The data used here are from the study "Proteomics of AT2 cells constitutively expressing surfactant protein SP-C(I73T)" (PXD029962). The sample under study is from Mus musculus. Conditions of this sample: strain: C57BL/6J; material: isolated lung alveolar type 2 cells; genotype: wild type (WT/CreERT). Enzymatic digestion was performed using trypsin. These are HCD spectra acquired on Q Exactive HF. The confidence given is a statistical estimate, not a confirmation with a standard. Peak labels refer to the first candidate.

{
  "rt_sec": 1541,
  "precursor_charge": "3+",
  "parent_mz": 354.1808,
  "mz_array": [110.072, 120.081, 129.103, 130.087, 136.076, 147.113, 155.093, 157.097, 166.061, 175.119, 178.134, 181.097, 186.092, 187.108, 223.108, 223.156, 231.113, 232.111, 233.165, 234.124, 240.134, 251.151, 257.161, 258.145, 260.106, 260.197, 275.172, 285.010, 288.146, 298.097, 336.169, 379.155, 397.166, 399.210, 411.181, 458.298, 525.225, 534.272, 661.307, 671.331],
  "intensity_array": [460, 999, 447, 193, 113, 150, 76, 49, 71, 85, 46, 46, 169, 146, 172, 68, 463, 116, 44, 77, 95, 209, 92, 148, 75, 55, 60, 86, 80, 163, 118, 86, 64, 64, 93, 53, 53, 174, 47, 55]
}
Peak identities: y1 +K = 147.113, y2 +Q = 275.172, y4 +C(cam)V = 534.272, y5 +H = 671.331, y5²⁺ = 336.169, y1-H2O = 129.103, y1-NH3 = 130.087, y2-H2O = 257.161, y2-NH3 = 258.145, internal-LH-CO = 223.156, internal-C(cam)V-CO = 232.111, internal-LH = 251.151, internal-C(cam)V = 260.106, internal-HC(cam) = 298.097, internal-HC(cam)V = 397.166, internal-LHC(cam) = 411.181, internal-HC(cam)VQ = 525.225, imm H = 110.072, imm F = 120.081
Leading candidate: EFLHC(cam)VQK
Estimated confidence: almost certain
Mods: carbamidomethylation on C5; Elemental formula: C47H73N13O13S; Error: +3.2 ppm; Matched intensity: 64%; Cleavages seen: 4 of 7; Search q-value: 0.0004; Observed mass: 1059.521 Da; Residues the ladder does not order: E1-L3, C5-V6